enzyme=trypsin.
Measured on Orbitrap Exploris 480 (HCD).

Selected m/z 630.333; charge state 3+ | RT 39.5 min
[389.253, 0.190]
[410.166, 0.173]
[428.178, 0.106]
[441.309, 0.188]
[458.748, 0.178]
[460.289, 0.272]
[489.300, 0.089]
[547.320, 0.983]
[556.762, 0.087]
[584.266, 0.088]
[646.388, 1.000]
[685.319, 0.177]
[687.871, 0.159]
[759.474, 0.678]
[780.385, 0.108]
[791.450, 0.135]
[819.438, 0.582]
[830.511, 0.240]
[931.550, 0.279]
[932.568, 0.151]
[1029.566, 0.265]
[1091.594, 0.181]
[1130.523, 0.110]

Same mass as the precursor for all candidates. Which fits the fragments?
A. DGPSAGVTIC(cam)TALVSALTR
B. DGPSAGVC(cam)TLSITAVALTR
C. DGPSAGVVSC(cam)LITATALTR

A

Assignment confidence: 99%
Labelled peaks: y6 at 646.39 | y5 at 547.32 | y7 at 759.47 | y9 at 931.55 | y4 at 460.29 | y8 at 830.51 | y3 at 389.25 | y10 at 1091.59 | b8 at 685.32 | b5-18 at 410.17 | b12 at 1130.52 | b9-18 at 780.39 | b5 at 428.18 | b7 at 584.27